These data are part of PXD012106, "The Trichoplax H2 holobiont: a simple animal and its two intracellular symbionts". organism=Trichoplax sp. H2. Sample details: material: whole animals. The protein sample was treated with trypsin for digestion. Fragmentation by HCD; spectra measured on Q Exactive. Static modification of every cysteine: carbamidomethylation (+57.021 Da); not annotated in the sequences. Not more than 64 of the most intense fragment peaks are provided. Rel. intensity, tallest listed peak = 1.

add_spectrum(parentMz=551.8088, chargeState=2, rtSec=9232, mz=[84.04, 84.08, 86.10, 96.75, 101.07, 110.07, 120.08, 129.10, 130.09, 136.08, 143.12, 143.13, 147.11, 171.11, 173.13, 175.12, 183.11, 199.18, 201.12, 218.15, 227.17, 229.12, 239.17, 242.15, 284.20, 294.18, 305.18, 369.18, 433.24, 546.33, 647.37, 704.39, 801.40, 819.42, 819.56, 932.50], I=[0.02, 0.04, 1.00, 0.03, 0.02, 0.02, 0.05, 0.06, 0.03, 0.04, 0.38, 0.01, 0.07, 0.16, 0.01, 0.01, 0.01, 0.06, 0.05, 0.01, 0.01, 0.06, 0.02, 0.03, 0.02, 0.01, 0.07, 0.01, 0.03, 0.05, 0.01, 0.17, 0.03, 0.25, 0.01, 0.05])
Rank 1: GLIDGTLQSAK, probability 0.99
Chemical formula: C47H83N13O17
Mass error: +0.1 ppm
Protein match: Prolyl 4-hydroxylase alpha subunit domain-containing protein (TRIADDRAFT_64015, B3RZJ9)
Residues: 495-505
Precursor neutral mass: 1101.603 Da
Residues whose order the peaks leave open: G1-L2
Fragment assignments: 84.04 immonium Q-NH3, 84.08 immonium K-NH3, 86.10 immonium L/I, 101.07 immonium Q, 129.10 y1-H2O, 130.09 y1-NH3, 143.12 a2, 147.11 y1, 171.11 b2, 199.18 internal LI-CO, 201.12 y2-NH3, 218.15 y2, 227.17 internal LI, 229.12 internal ID, 242.15 internal LQ, 284.20 b3, 305.18 y3, 433.24 y4, 546.33 y5, 647.37 y6, 704.39 y7, 801.40 y8-H2O, 819.42 y8, 932.50 y9